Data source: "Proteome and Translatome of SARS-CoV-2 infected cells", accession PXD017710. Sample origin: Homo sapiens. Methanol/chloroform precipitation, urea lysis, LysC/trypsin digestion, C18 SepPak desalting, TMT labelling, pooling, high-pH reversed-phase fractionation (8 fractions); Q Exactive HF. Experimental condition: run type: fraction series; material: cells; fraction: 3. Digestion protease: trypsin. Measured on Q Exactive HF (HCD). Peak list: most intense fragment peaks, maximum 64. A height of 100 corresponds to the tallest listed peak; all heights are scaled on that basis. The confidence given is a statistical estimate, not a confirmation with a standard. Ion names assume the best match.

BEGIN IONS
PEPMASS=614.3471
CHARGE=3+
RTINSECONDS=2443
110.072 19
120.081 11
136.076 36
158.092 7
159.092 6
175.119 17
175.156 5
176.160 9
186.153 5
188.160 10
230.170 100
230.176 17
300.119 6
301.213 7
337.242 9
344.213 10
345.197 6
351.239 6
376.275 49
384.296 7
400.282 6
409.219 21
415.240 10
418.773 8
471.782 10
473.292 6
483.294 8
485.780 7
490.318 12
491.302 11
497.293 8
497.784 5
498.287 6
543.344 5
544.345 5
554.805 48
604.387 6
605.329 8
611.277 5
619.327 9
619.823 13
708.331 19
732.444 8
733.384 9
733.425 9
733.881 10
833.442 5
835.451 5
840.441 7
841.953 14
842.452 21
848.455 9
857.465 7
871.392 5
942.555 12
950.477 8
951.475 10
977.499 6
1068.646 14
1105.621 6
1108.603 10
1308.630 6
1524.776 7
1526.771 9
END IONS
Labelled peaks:
| m/z | ion |
|---|---|
| 376.275 | y1 |
| 491.302 | y2 |
| 604.387 | y3 |
| 733.425 | y4 |
| 848.455 | y5 |
| 977.499 | y6 |
| 344.213 | b1 |
| 351.239 | b2^2+ |
| 497.293 | b4^2+ |
| 1108.603 | b5 |
| 554.805 | b5^2+ |
| 619.327 | b6^2+ |
| 733.384 | b8^2+ |
| 473.292 | y2-18 |
| 136.076 | imm(Y) |
| 230.170 | whole tag |
| 619.823 | b6^2+ M+1 |
| 733.881 | b8^2+ M+1 |
Suggested sequence: [TMT6plex]-NK[TMT6plex]YEDEIN[Deamidated]K[TMT6plex]
Confidence in the match: 95%
Elemental formula: C73[13C]12H136N15[15N]3O26; Error: +0.4 ppm; Share of listed intensity explained: 46%; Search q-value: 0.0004; Precursor neutral mass: 1840.019 Da; Order not shown by the fragments: none